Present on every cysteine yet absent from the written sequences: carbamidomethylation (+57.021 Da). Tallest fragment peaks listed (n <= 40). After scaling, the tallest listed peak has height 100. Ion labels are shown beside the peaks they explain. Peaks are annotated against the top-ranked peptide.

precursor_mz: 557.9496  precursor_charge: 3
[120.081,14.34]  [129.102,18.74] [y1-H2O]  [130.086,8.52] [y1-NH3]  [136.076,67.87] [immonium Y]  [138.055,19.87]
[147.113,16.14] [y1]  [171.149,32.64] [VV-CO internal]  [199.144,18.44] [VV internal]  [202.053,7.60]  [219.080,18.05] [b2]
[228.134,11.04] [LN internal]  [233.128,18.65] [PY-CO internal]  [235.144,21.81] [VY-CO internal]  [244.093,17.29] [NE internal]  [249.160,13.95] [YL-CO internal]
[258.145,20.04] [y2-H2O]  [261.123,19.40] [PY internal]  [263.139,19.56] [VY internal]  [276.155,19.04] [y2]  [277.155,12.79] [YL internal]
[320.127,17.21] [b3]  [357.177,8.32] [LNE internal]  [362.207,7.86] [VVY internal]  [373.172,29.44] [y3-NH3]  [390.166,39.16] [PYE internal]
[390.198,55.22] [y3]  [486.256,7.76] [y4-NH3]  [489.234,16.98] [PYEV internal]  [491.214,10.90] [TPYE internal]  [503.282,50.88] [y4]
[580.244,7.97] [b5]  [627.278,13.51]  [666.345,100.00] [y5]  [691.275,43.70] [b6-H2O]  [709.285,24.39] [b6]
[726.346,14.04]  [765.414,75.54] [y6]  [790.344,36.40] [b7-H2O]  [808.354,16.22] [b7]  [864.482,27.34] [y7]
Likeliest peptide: AM[+15.9949]TPYEVVVYLNEK (confidence 99%)
PTMs: oxidation on M2; Molecular formula: C76H118N16O24S; Calculated monoisotopic mass: 1670.8226 Da; Matched intensity: 93%; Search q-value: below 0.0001; From protein: Argininosuccinate synthase (argG, B6EMN8); Residues: 240-253; Organism: Aliivibrio salmonicida; Neutral mass: 1670.827 Da; Residues whose order the peaks leave open: A1-M2, P4-Y5

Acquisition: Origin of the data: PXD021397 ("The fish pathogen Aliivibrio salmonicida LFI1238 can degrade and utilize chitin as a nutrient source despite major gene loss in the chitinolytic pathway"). Organism(s): Aliivibrio salmonicida LFI1238. Recorded for this sample: strain: LFI1238; medium: minimal medium with 1% beta-chitin as sole carbon source; time: mid-exponential phase. Protease used: trypsin. The instrument in this experiment was Q Exactive; ions were fragmented by HCD.